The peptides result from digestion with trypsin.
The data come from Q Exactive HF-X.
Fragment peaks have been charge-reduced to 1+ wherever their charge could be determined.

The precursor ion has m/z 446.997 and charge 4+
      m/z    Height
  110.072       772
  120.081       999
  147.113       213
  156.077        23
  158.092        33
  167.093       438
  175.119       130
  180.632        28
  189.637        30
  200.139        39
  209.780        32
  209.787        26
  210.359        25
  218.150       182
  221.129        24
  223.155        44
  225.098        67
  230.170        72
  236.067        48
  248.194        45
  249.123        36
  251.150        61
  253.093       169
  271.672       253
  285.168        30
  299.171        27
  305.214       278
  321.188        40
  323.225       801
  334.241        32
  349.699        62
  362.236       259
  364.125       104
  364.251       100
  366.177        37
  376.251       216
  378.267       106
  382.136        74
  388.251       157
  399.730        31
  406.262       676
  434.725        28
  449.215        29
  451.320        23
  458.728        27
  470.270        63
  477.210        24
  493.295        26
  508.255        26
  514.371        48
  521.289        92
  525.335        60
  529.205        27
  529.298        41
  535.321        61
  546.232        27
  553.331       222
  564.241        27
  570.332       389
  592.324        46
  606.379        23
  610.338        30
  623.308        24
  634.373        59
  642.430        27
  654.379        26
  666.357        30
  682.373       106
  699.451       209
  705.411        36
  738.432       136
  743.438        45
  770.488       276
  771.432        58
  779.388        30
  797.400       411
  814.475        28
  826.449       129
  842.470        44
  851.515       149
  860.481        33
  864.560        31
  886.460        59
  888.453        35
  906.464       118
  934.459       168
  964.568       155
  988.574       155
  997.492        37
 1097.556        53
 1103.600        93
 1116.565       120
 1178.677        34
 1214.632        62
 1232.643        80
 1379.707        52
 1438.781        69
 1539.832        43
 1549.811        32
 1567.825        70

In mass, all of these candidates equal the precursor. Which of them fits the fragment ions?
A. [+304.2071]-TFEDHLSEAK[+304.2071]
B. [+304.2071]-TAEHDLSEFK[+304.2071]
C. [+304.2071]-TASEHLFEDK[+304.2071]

A, namely [+304.2071]-TFEDHLSEAK[+304.2071].

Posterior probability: 99%
Interpreted peaks: 110.072 = imm(H), 120.081 = imm(F), 223.155 = internal HL-CO, 225.098 = internal DH-CO, 251.150 = internal HL, 253.093 = internal DH, 305.214 = intact tag, 364.125 = internal EDH-H2O, 366.177 = internal DHL, 378.267 = a1+, 382.136 = internal EDH, 406.262 = b1+, 451.320 = y1+, 458.728 = b5-H2O++, 525.335 = a2+, 529.205 = internal FEDH, 535.321 = b2-H2O+, 553.331 = b2+, 623.308 = b8-H2O++, 634.373 = y3-NH3+, 654.379 = a3+, 682.373 = b3+, 738.432 = y4+, 779.388 = b4-H2O+, 797.400 = b4+, 851.515 = y5+, 906.464 = a5+, 934.459 = b5+, 988.574 = y6+, 1103.600 = y7+, 1116.565 = b7-H2O+, 1214.632 = y8-H2O+, 1232.643 = y8+, 1379.707 = y9+